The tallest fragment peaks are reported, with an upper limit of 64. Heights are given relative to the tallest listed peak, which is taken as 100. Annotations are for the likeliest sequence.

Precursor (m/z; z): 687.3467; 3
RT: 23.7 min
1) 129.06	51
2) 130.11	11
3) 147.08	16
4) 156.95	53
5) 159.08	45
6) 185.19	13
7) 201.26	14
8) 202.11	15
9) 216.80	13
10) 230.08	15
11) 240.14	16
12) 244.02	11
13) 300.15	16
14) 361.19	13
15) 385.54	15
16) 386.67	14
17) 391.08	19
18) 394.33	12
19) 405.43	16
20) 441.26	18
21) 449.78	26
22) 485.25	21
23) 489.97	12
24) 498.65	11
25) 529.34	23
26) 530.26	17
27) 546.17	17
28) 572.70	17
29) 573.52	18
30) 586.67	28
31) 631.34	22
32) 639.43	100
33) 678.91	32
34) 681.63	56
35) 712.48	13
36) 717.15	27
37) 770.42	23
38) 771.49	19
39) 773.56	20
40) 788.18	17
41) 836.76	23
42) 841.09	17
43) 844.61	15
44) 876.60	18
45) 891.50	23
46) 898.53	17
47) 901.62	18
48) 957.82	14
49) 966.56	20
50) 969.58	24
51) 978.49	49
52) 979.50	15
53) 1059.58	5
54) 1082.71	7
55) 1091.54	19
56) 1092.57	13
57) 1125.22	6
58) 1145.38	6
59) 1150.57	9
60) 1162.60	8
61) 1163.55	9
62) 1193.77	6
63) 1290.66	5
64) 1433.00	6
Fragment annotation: 681.63 precursor-H2O 3+, 129.06 y_1-H2O, 978.49 y_8, 449.78 b_8 2+, 969.58 b_9, 891.50 y_7, 770.42 b_7, 485.25 b_9 2+, 966.56 y_17 2+, 1091.54 y_9, 898.53 b_8, 546.17 y_9 2+, 240.14 b_2-H2O, 147.08 y_1, 979.50 y_8 iso1, 957.82 b_17 2+ or y_17-H2O 2+, 216.80 y_3 2+, 1092.57 y_9 iso1, 489.97 y_8 2+, 1162.60 y_10, 1082.71 b_10, 1290.66 y_11
Peptide matches: {"KEVNEGIQALSNSEEERK": 0.99}
Modified residues: none
Formula: C84H142N26O34
Theoretical neutral mass: 2059.0182 Da
Intensity explained: 37%
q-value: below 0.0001
Protein match: Formin-binding protein 4 (Fnbp4, Q6ZQ03)
Organism: Mus musculus
Neutral mass: 2059.018 Da
Residues the ladder does not order: E2-I7, N12-E15, E16-R17

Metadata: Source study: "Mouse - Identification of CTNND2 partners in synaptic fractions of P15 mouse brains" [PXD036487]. The sample originates from Mus musculus. Conditions of this sample: strain: Swiss; material: brain synaptic membrane fraction; time: postnatal day 15. Peptides were generated by digestion with trypsin. Fragmentation: HCD; instrument: Orbitrap Fusion. Fragment masses are of low resolution, good to about 0.5 m/z.